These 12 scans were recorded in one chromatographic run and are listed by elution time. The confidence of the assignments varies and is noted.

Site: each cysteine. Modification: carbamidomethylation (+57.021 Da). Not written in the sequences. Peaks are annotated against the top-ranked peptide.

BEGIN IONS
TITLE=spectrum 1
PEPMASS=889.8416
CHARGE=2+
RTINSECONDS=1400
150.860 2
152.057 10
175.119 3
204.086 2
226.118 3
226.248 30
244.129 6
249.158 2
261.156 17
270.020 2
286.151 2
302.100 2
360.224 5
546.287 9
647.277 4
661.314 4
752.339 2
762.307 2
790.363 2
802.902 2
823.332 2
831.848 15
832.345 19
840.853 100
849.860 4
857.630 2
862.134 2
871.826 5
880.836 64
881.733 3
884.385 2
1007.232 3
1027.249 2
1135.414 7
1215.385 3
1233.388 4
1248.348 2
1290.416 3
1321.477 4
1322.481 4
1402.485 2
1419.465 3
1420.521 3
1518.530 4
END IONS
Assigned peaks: 261.16 y2+ +NK, 360.22 y3+ +V, 546.29 y5+ +GE, 661.31 y6+ +D, 790.36 y7+ +E, 286.15 b2+ +ER, 1233.39 b9+, 1290.42 b10+ +G, 1419.47 b11+ +E, 1518.53 b12+ +V, 244.13 y2-NH3+, 647.28 b5-H3PO4+, 762.31 b6-H3PO4+, 1135.41 b9-H3PO4+, 1215.39 b9-H2O+, 1321.48 b11-H3PO4+, 840.85 precursor-H3PO4++, 880.84 precursor-H2O++, 302.10 internal-EDG, 1322.48 b11-H3PO4+ 13C
Suggested sequence: ERYES[Phospho]DEEDGEVNK [almost certain]
Mods: phosphorylation on S5
Theoretical neutral mass: 1777.6680 Da
Order taken from the database: E1-R2, Y3-E7, N13-K14

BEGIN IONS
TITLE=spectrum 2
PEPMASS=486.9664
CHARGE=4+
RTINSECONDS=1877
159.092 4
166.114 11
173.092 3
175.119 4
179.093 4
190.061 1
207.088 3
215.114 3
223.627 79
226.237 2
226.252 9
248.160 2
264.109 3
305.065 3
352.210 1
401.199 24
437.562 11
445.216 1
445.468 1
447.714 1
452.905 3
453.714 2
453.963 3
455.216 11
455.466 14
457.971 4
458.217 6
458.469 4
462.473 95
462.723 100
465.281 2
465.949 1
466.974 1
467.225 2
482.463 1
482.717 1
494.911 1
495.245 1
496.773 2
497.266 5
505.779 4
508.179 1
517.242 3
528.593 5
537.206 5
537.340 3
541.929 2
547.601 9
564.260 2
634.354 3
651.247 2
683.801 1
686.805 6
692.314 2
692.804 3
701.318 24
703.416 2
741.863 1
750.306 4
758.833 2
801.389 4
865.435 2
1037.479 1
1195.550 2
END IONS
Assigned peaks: 175.12 y1+ +R, 166.11 y2++ +R, 223.63 y3++ +D, 505.78 y8++, 437.56 y10+++ +NW, 741.86 y12++ +GD, 494.91 y12+++, 528.59 y13+++ +T, 547.60 y14+++ +G, 445.22 y15++++ +H, 305.07 b2+ +S[Phospho]H, 750.31 b13++, 215.11 y3-NH3++, 496.77 y8-H2O++, 497.27 y8-NH3++, 207.09 b2-H3PO4+, 264.11 b3-H3PO4+, 537.21 b6-H3PO4+, 651.25 b7-H3PO4+, 701.32 b13-H3PO4++, 758.83 b14-H3PO4++, 462.47 precursor-H3PO4++++, 482.46 precursor-H2O++++, 159.09 imm W, 445.47 y15++++ 13C, 462.72 precursor-H3PO4++++ 13C, 482.72 precursor-H2O++++ 13C, 495.25 y12+++ 13C
Suggested sequence: S[Phospho]HGTGDNWPRPVDDRR [almost certain]
Mods: phosphorylation on S1
Theoretical neutral mass: 1943.8388 Da
Order taken from the database: G5-D6, N7-W8, P9-D13

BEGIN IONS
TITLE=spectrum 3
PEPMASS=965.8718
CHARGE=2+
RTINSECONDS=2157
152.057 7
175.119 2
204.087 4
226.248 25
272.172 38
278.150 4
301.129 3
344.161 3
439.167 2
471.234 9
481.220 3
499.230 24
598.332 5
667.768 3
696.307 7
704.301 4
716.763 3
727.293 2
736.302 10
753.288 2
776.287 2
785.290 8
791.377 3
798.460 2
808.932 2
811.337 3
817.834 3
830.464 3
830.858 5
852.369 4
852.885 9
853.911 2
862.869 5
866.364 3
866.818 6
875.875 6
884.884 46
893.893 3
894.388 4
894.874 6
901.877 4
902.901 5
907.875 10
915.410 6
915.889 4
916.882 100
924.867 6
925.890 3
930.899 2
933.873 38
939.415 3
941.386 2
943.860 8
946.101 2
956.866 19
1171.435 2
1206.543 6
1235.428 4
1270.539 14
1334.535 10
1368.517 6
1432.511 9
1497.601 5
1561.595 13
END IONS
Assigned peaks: 175.12 y1+ +R, 272.17 y2+ +P, 439.17 y3+ +S[Phospho], 696.31 y6+ +GSL, 811.34 y7+ +D, 1432.51 y12+, 716.76 y12++, 785.29 y13++ +H, 866.82 y14++ +Y, 499.23 b4+, 1235.43 b10+, 598.33 y6-H3PO4+, 1334.54 y12-H3PO4+, 1368.52 y12-CH4SO+, 667.77 y12-H3PO4++, 736.30 y13-H3PO4++, 753.29 y13-CH4SO++, 776.29 y13-H2O++, 817.83 y14-H3PO4++, 866.36 y15-H3PO4++, 344.16 b3-H2O+, 481.22 b4-H2O+, 941.39 b8-CH4SO+, 1171.44 b10-CH4SO+, 1561.60 b14-H3PO4+, 471.23 a4+, 916.88 precursor-H3PO4++, 933.87 precursor-CH4SO++, 956.87 precursor-H2O++, 301.13 internal-YH
Suggested sequence: TPYHPM[Oxidation]M[Oxidation]DDDGSLS[Phospho]PR [almost certain]
Mods: oxidation on M6, oxidation on M7 and phosphorylation on S14
Theoretical neutral mass: 1929.7274 Da
Order taken from the database: T1-P2, P5-D9, G11-L13

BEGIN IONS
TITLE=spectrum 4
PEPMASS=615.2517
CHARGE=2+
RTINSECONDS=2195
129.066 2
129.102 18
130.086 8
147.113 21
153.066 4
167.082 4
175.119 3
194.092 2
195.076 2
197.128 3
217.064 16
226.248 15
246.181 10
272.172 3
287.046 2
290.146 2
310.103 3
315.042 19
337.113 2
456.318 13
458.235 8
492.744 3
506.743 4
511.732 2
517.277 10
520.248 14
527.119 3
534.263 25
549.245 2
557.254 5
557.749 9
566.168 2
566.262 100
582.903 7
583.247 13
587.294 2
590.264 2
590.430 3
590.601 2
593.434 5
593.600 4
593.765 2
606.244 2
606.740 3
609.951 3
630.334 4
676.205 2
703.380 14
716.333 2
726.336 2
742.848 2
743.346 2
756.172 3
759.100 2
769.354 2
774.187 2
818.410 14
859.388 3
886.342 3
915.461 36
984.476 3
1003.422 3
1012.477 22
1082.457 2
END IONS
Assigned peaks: 147.11 y1+ +K, 246.18 y2+ +V, 456.32 y4+ +PL, 703.38 y6+ +SC, 818.41 y7+ +D, 915.46 y8+ +P, 458.24 y8++, 1082.46 y9+ +S[Phospho], 315.04 b2+ +M[Oxidation]S[Phospho], 527.12 b4+ +PD, 774.19 b6+ +SC, 129.10 y1-H2O+, 130.09 y1-NH3+, 984.48 y9-H3PO4+, 492.74 y9-H3PO4++, 217.06 b2-H3PO4+, 676.21 b6-H3PO4+, 756.17 b6-H2O+, 886.34 b8-H3PO4+, 287.05 a2+, 566.26 precursor-H3PO4++, 606.24 precursor-H2O++, 606.74 precursor-NH3++
Suggested sequence: M[Oxidation]S[Phospho]PDSCPLVK [almost certain]
Mods: oxidation on M1 and phosphorylation on S2
Theoretical neutral mass: 1228.4869 Da
Source protein: Coatomer subunit zeta-2 (At3g09800, Q84LG4)
Order taken from the database: S5-C6, P7-L8

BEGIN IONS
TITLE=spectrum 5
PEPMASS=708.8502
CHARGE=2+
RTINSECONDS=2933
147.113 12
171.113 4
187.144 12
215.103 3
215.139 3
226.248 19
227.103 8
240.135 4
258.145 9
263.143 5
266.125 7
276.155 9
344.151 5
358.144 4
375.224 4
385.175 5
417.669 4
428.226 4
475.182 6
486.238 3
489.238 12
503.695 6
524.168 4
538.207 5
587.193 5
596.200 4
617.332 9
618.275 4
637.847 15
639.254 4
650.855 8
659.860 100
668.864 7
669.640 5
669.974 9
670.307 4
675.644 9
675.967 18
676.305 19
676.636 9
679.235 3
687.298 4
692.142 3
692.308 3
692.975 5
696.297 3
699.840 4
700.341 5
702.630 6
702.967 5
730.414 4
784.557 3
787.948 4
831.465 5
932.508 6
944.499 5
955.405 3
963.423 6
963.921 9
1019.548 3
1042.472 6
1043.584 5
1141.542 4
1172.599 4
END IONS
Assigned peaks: 147.11 y1+ +K, 276.16 y2+ +E, 375.22 y3+ +V, 1042.47 b9+, 1141.54 b10+ +V, 258.15 y2-H2O+, 944.50 b9-H3PO4+, 1172.60 b11-H3PO4+, 659.86 precursor-H3PO4++, 699.84 precursor-H2O++, 700.34 precursor-NH3++
Suggested sequence: RATSIQS[Phospho]FAVEK [about even] / RATS[Phospho]IQSFAVEK [less likely] / RAT[Phospho]SIQSFAVEK [less likely]

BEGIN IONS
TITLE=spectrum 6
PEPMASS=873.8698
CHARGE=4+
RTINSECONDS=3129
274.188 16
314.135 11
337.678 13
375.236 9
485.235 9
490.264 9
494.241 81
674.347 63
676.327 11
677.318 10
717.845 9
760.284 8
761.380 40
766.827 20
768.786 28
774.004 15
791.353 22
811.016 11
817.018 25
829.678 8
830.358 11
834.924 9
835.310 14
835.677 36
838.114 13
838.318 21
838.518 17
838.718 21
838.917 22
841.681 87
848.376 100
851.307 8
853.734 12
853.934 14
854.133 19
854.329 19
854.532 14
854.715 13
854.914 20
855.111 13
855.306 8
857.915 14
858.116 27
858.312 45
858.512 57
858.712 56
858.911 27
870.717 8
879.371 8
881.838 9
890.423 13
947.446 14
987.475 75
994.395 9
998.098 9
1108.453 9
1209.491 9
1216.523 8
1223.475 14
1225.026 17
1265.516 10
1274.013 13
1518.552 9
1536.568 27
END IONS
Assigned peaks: 274.19 y2+ +VR, 490.26 y4+ +TD, 676.33 y6+ +GE, 1209.49 b22++, 1274.01 b23++ +E, 830.36 y8-NH3+, 1225.03 b23-H3PO4++
Suggested sequence: EQHEAVS[Phospho]QATTTEHLSEASDGEEVGNGETDVR [about even]

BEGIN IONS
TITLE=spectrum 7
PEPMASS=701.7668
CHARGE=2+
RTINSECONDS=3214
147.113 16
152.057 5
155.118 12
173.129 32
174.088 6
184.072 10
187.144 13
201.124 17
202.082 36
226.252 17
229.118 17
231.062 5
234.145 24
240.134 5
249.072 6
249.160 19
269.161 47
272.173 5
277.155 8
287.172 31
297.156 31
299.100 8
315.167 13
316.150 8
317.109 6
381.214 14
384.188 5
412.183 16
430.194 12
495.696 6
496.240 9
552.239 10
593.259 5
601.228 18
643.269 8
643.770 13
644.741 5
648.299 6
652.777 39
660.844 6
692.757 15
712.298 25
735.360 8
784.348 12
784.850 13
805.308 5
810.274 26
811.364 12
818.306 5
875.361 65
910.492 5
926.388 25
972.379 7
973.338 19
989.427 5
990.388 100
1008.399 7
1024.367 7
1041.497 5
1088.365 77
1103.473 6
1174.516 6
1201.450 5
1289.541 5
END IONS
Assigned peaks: 147.11 y1+ +K, 234.15 y2+ +S, 381.21 y3+ +F, 496.24 y4+ +D, 810.27 y6+ +S[Phospho]M[Oxidation], 973.34 y7+ +Y, 1088.37 y8+ +D, 1201.45 y9+ +I, 601.23 y9++, 644.74 y10++ +S, 202.08 b3+ +GGS, 315.17 b4+ +I, 430.19 b5+ +D, 593.26 b6+ +Y, 712.30 y6-H3PO4+, 875.36 y7-H3PO4+, 990.39 y8-H3PO4+, 1024.37 y8-CH4SO+, 495.70 y8-H3PO4++, 1103.47 y9-H3PO4+, 552.24 y9-H3PO4++, 184.07 b3-H2O+, 297.16 b4-H2O+, 412.18 b5-H2O+, 174.09 a3+, 287.17 a4+, 652.78 precursor-H3PO4++, 692.76 precursor-H2O++, 173.13 internal-SI-CO, 201.12 internal-SI, 229.12 internal-ID, 316.15 internal-SID
Suggested sequence: GGSIDYS[Phospho]M[Oxidation]DFSK [almost certain]
Mods: phosphorylation on S7 and oxidation on M8
Theoretical neutral mass: 1401.5160 Da
Order taken from the database: S7-M8

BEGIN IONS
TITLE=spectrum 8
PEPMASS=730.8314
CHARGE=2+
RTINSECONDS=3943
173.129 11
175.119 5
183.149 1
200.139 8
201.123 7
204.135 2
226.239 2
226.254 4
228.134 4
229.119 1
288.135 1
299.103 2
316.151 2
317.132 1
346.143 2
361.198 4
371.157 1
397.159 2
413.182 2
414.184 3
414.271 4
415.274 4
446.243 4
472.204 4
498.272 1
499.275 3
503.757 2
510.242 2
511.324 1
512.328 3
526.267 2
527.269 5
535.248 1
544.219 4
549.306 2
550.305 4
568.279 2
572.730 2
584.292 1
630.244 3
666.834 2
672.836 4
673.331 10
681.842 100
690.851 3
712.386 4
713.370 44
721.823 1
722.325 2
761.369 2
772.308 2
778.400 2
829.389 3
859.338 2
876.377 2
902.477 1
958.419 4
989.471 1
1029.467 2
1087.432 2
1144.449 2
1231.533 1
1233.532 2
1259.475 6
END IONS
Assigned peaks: 175.12 y1+ +R, 876.38 y7+, 989.47 y8+ +I, 1233.53 y10+ +ED, 228.13 b2+ +NI, 472.20 b4+ +ED, 778.40 y7-H3PO4+, 859.34 y7-NH3+, 446.24 y8-H3PO4++, 503.76 y9-H3PO4++, 568.28 y10-H3PO4++, 200.14 a2+, 681.84 precursor-H3PO4++, 721.82 precursor-H2O++, 722.33 precursor-NH3++, 201.12 internal-DI-CO, 229.12 internal-DI
Suggested sequence: NIEDIFSSGS[Phospho]RR [about even] / NIEDIFSS[Phospho]GSRR [less likely] / NIEDIFS[Phospho]SGSRR [less likely]

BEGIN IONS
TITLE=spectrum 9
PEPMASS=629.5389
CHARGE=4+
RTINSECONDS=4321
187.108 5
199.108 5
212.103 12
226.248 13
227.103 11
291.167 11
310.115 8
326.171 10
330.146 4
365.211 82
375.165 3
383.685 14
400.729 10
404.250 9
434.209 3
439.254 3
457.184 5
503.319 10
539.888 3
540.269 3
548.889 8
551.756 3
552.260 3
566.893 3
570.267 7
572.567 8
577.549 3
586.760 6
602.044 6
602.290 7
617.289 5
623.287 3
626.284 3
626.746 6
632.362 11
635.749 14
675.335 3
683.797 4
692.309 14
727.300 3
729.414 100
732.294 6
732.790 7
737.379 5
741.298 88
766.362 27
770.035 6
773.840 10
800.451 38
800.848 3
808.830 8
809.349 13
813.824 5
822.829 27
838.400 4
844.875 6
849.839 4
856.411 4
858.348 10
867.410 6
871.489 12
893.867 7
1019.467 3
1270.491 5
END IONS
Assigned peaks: 291.17 y3+ +SGK, 404.25 y4+ +I, 503.32 y5+ +V, 632.36 y6+ +E, 729.41 y7+ +P, 365.21 y7++, 800.45 y8+ +A, 400.73 y8++, 871.49 y9+ +A, 552.26 y20++++, 310.12 b3+ +DGH, 457.18 b4+ +F, 570.27 b5+ +L, 1270.49 b11+, 635.75 b11++, 741.30 b13++ +PN, 822.83 b14++ +Y, 548.89 b14+++, 858.35 b15++ +A, 572.57 b15+++, 893.87 b16++ +A, 187.11 y2-NH3+, 766.36 y15-H3PO4++, 586.76 b11-H3PO4++, 626.75 b11-H2O++, 692.31 b13-H3PO4++, 732.29 b13-H2O++, 732.79 b13-NH3++, 773.84 b14-H3PO4++, 813.82 b14-H2O++, 849.84 b15-NH3++, 844.88 b16-H3PO4++, 199.11 internal-PE-CO, 212.10 internal-PN, 227.10 internal-PE, 326.17 internal-PEV, 375.17 internal-PNY, 439.25 internal-PEVI
Suggested sequence: DGHFLKTSCGS[Phospho]PNYAAPEVISGK [about even] / DGHFLKTS[Phospho]CGSPNYAAPEVISGK [less likely] / DGHFLKT[Phospho]SCGSPNYAAPEVISGK [less likely]

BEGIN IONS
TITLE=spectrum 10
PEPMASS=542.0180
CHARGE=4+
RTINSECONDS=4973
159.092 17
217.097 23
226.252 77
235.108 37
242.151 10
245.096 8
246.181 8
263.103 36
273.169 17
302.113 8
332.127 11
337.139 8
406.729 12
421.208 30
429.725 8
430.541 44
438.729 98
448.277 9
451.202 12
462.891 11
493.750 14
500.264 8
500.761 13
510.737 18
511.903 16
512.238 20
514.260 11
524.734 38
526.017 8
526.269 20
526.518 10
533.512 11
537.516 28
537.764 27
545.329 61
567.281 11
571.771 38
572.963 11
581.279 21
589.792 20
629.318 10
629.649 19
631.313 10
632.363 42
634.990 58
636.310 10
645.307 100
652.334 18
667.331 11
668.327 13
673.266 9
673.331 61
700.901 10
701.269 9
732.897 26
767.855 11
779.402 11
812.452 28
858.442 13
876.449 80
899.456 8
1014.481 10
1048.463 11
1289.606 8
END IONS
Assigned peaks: 246.18 y2+ +VK, 448.28 y4+ +TT, 545.33 y5+ +P, 273.17 y5++, 632.36 y6+ +S, 779.40 y7+ +M[Oxidation], 876.45 y8+ +P, 438.73 y8++, 732.90 y13++, 572.96 y15+++ +DH, 634.99 y16+++ +W, 673.33 y17+++ +D, 263.10 b2+ +FD, 701.27 b5+ +WDH, 1048.46 b8+ +PLH, 524.73 b8++, 581.28 b9++ +L, 1289.61 b10+ +Q, 645.31 b10++, 430.54 b10+++, 462.89 b11+++ +P, 511.90 b12+++ +M[Oxidation], 812.45 y8-CH4SO+, 858.44 y8-H2O+, 406.73 y8-CH4SO++, 429.73 y8-H2O++, 493.75 y9-H2O++, 700.90 y13-CH4SO++, 245.10 b2-H2O+, 235.11 a2+, 526.02 precursor-CH4SO++++, 537.52 precursor-H2O++++, 537.76 precursor-NH3++++, 242.15 internal-LQ, 302.11 internal-DW, 332.13 internal-PM[Oxidation]S, 159.09 imm W, 512.24 b12+++ 13C, 526.27 precursor-CH4SO++++ 13C, 526.52 precursor-CH4SO++++ 13C2
Suggested sequence: FDWDHPLHLQPM[Oxidation]SPTTVK [almost certain]
Mods: oxidation on M12
Theoretical neutral mass: 2164.0412 Da
Order taken from the database: D4-H5, P6-H8, V17-K18

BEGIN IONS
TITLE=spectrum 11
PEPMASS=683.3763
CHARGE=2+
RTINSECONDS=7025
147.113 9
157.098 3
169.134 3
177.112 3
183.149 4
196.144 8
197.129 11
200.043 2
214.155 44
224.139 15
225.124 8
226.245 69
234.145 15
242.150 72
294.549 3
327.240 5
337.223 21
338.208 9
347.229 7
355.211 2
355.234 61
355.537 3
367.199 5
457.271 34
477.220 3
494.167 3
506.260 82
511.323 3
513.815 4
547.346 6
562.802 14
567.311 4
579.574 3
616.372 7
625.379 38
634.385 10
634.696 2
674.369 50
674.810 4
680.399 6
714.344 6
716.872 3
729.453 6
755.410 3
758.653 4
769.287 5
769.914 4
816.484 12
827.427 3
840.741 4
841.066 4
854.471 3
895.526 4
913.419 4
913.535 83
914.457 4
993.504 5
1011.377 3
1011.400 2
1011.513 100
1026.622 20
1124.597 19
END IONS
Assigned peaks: 147.11 y1+ +K, 234.15 y2+ +S, 347.23 y3+ +L, 547.35 y5+ +SL, 714.34 y6+ +S[Phospho], 827.43 y7+ +L, 914.46 y8+ +S, 1011.51 y9+ +P, 506.26 y9++, 1124.60 y10+ +L, 562.80 y10++, 242.15 b2+ +QL, 355.23 b3+ +L, 616.37 y6-H3PO4+, 729.45 y7-H3PO4+, 816.48 y8-H3PO4+, 913.54 y9-H3PO4+, 993.50 y9-H2O+, 457.27 y9-H3PO4++, 1026.62 y10-H3PO4+, 513.82 y10-H3PO4++, 224.14 b2-H2O+, 225.12 b2-NH3+, 337.22 b3-H2O+, 338.21 b3-NH3+, 214.16 a2+, 327.24 a3+, 634.39 precursor-H3PO4++, 674.37 precursor-H2O++
Suggested sequence: QLLPSLS[Phospho]SLLSK [highly likely]
Mods: phosphorylation on S7
Theoretical neutral mass: 1364.7316 Da
Order taken from the database: Q1-L2, S8-L9

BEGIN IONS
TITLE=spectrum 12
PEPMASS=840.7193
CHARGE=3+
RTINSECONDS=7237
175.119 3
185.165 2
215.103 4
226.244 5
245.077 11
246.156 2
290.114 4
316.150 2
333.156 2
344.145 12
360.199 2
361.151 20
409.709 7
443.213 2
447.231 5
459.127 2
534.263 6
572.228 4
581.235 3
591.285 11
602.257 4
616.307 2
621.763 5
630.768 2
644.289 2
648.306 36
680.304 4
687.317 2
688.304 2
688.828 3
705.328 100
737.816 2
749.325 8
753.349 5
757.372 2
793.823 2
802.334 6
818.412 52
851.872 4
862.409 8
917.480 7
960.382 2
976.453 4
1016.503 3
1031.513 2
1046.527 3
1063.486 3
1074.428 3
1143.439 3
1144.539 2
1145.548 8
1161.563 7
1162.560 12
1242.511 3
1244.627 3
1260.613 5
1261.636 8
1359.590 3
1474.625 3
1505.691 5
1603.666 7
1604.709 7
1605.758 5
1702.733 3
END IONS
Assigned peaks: 175.12 y1+ +R, 246.16 y2+ +A, 360.20 y3+ +N, 447.23 y4+ +S, 534.26 y5+ +S, 591.29 y6+ +G, 648.31 y7+ +G, 705.33 y8+ +G, 818.41 y9+ +I, 409.71 y9++, 917.48 y10+ +V, 1046.53 y11+ +E, 1260.61 y13+ +VD, 1031.51 y21++, 459.13 b4+, 960.38 b9+, 1074.43 b10+ +N, 1359.59 b13+ +SVV, 1474.63 b14+ +D, 1603.67 b15+ +E, 1702.73 b16+ +V, 687.32 y8-H2O+, 688.30 y8-NH3+, 290.11 b3-H3PO4+, 361.15 b4-H3PO4+, 602.26 b7-H3PO4+, 749.33 b8-H3PO4+, 862.41 b9-H3PO4+, 976.45 b10-H3PO4+, 1063.49 b11-H3PO4+, 1162.56 b12-H3PO4+, 1242.51 b12-H2O+, 1505.69 b15-H3PO4+, 215.10 internal-VD, 245.08 internal-DE, 344.15 internal-VDE, 443.21 internal-VVDE, 616.31 internal-PGSFLN
Suggested sequence: YGS[Phospho]APGSFLNSVVDEVIGGGSSNAR [almost certain]
Mods: phosphorylation on S3
Theoretical neutral mass: 2519.1330 Da
Order taken from the database: Y1-A4, P5-L9, S11-V12

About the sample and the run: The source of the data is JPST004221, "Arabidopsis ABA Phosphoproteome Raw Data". This sample is of Arabidopsis thaliana origin. Experimental condition: strain: Col-0; genotype: wild type; material: shoot; treatment: abscisic acid (ABA); dose: 50 µM; time: 90 min; extract: phosphopeptide enrichment (HAMMOC). Peptides were generated by digestion with trypsin. Fragmentation was carried out by HCD, with Q Exactive as the instrument.